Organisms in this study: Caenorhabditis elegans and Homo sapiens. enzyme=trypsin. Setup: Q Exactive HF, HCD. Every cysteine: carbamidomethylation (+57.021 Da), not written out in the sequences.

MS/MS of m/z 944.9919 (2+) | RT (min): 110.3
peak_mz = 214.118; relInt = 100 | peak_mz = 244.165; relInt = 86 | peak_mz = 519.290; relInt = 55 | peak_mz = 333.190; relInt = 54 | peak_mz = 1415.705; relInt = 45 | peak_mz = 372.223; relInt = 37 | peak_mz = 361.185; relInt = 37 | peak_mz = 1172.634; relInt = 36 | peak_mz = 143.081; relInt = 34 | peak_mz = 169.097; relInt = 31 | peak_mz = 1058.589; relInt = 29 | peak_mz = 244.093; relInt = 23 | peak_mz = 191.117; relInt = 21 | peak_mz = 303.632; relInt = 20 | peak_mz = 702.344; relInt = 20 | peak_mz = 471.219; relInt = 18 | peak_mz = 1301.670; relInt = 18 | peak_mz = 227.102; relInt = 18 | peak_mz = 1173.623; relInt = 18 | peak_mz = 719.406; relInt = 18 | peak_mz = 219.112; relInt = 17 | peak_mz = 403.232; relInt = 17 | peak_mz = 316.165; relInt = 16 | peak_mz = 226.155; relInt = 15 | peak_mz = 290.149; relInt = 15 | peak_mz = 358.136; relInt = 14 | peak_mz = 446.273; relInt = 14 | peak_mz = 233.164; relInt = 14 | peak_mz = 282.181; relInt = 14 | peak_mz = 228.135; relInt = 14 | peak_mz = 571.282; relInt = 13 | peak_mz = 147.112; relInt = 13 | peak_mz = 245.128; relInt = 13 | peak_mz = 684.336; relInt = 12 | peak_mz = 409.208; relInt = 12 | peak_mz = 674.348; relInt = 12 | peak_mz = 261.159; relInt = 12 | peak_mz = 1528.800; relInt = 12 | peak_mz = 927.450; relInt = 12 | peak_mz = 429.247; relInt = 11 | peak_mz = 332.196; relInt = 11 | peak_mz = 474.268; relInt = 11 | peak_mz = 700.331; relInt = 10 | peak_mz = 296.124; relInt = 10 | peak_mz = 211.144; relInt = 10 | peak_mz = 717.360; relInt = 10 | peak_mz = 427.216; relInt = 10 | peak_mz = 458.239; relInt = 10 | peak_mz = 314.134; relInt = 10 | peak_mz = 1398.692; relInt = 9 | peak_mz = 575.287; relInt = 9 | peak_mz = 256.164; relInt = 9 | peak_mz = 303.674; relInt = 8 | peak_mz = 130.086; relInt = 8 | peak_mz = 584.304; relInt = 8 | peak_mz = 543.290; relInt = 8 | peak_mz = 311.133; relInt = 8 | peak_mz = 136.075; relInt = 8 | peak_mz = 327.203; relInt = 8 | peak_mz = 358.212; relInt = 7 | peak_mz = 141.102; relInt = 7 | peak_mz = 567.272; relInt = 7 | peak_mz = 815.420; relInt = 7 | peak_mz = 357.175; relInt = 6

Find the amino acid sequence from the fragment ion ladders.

The precursor sits at m/z 944.9919 with charge 2+, so the neutral mass is 1887.969 Da.

y ladder as read from the C-terminus, with water plus a proton (19.018) as the base:
y1 147.112: +128.094 = K
y2 244.165: +97.053 = P
y? 372.223: +128.058 = a gap consistent with Q, or A + G
y? 519.290: +147.067 = F
y? 719.406: +200.116 = a gap consistent with L/I + S, or T + V
y? 1058.589: +339.183 = an unresolved gap
y? 1172.634: +114.045 = N
y? 1301.670: +129.036 = E
y? 1415.705: +114.035 = N
y? 1528.800: +113.095 = L/I
Taking the last y ion from MH+ leaves 360.18 = an unresolved gap

Starting from a proton (1.007), the b series reads from the N-terminus:
b2 143.081: +142.074 = perhaps A + A
b3 214.118: +71.037 = A
b4 361.185: +147.067 = F
b5 474.268: +113.083 = L/I
b7 717.360: +243.092 = a gap consistent with D + Q, or E + N, or G + W

So far the sequence reads {142.074}AFLNEN{339.183}{200.116}F{128.058}PK, with masses in place of the unread parts. Read L as L or I.

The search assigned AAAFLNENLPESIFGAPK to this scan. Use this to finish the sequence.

Gap 142.074 -> AA (142.074)
Gap 339.183 -> LPE (339.179)
Gap 200.116 -> SI (200.116)
Gap 128.058 -> GA (128.059)
The whole peptide comes to 1887.973 Da, against 1887.969 measured.

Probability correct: 0.99
Fragment assignments: {"147.112": "y1", "244.165": "y2", "372.223": "y4", "519.290": "y5", "719.406": "y7", "1058.589": "y10", "1172.634": "y11", "1301.670": "y12", "1415.705": "y13", "1528.800": "y14", "143.081": "b2", "214.118": "b3", "361.185": "b4", "474.268": "b5", "717.360": "b7", "130.086": "y1-NH3", "226.155": "y2-H2O", "1398.692": "y13-NH3", "571.282": "b6-NH3", "700.331": "b7-NH3", "927.450": "b9-NH3", "333.190": "a4", "446.273": "a5", "141.102": "int. AP-CO", "169.097": "int. AP", "191.117": "int. AF-CO", "211.144": "int. LP", "219.112": "int. AF", "227.102": "int. PE", "228.135": "int. LN", "233.164": "int. FL-CO", "244.093": "int. NE", "261.159": "int. FL", "290.149": "int. AAF", "296.124": "int. PES-H2O", "314.134": "int. PES", "332.196": "int. AFL", "357.175": "int. LNE", "358.136": "int. NEN", "403.232": "int. AAFL", "427.216": "int. LPES", "471.219": "int. LNEN"}